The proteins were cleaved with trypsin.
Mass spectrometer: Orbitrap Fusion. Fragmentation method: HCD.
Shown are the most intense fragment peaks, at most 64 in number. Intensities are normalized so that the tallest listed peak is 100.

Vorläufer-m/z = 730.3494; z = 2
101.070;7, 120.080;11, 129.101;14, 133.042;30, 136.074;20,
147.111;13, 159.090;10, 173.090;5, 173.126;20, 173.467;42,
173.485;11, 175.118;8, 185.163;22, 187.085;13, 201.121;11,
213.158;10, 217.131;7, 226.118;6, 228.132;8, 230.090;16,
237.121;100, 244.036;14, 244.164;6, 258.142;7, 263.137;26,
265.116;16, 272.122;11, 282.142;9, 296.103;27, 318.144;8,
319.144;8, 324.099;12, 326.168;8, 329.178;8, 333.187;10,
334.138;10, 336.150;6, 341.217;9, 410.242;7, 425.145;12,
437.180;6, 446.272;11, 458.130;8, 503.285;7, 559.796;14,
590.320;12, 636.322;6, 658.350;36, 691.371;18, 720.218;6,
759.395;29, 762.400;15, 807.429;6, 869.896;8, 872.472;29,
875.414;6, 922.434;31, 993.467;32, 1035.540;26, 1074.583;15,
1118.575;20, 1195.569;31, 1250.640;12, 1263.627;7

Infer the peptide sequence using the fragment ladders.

The precursor m/z of 730.3494 at charge 2+ translates to a neutral mass of 1458.684 Da.

y ions in order from the C-terminus, measured from water plus a proton (19.018):
y1 147.111: +128.093 = K
y2 333.187: +186.076 = W
y3 446.272: +113.085 = L/I
y5 658.350: +212.078 = a gap, perhaps D + P
y6 759.395: +101.045 = T
y7 872.472: +113.077 = L/I
y8 1035.540: +163.068 = Y
y9 1195.569: +160.029 = C(+57.02)
From the last y ion up to MH+: 264.12 = a gap, perhaps T + Y

b series, reading in from the N-terminus, initial value a proton (1.007):
b2 265.116: +264.109 = a gap, perhaps T + Y
b3 425.145: +160.029 = C(+57.02)

From these steps alone: <gap 264.109>C[Carbamidomethyl]YLT<gap 212.078>LWK. L = Leu or Ile.

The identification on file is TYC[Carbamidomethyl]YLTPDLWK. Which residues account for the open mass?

- TY: calculated 264.111, observed 264.109
- PD: calculated 212.080, observed 212.078
Its calculated mass is 1458.685 Da, and the precursor gives 1458.684.

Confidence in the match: very high
Ion assignments:
* 147.111 = y1
* 333.187 = y2
* 446.272 = y3
* 658.350 = y5
* 759.395 = y6
* 872.472 = y7
* 1035.540 = y8
* 1195.569 = y9
* 265.116 = b2
* 425.145 = b3
* 129.101 = y1-H2O
* 237.121 = a2
* 326.168 = internal-PDL
* 437.180 = internal-C[Carbamidomethyl]YL
* 133.042 = imm C(cam)
* 136.074 = imm Y
* 159.090 = imm W